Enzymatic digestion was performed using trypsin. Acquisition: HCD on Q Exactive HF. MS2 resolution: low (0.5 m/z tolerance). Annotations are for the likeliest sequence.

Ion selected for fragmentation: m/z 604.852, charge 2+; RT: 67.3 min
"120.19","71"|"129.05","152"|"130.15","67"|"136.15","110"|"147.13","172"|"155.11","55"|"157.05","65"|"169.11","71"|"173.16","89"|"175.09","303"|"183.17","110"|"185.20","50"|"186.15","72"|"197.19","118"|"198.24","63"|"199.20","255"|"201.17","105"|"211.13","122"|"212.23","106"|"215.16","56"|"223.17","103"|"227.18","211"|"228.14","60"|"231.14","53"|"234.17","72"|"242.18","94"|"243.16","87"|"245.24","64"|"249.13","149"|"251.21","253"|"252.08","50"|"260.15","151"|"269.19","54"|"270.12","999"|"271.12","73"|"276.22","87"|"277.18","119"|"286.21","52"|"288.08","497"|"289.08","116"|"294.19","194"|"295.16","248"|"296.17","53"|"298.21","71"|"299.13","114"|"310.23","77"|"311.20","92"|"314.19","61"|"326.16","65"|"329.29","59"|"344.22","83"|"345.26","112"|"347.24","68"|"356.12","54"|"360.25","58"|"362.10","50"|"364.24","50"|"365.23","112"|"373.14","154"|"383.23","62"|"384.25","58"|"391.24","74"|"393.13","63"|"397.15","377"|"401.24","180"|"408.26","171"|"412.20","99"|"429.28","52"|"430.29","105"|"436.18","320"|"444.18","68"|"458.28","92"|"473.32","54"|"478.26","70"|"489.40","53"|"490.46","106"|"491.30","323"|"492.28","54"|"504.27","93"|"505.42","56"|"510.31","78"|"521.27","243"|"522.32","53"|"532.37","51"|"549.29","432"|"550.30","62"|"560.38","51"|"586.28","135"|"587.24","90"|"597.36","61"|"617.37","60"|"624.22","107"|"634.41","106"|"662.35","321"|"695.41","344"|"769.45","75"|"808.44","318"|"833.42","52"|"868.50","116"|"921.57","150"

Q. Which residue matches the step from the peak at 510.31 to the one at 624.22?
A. Observed 113.91, residue mass 114.04, matched to asparagine (N).

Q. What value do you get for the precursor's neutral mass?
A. Taking the proton mass 1.00728 off the m/z and then multiplying by 2 gives 1207.689 Da.

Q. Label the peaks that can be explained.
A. 397.15 is y3, 510.31 is y4, 624.22 is y5, 695.41 is y6, 808.44 is y7, 921.57 is y8, 175.09 is b2, 288.08 is b3, 401.24 is b4, 129.05 is y1-H2O, 242.18 is y2-H2O, 157.05 is b2-H2O, 270.12 is b3-H2O, 383.23 is b4-H2O, 147.13 is y1 or a2, 260.15 is y2 or a3

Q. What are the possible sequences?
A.
* SSLLIANLHLQ - 0.99

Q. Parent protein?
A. Protein FAM91A1 (FAM91A1, Q658Y4), residues 828 to 838.

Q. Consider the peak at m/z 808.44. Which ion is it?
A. The annotation at m/z 808.44 is y7, which stands for the last 7 residues (IANLHLQ), charge 1+.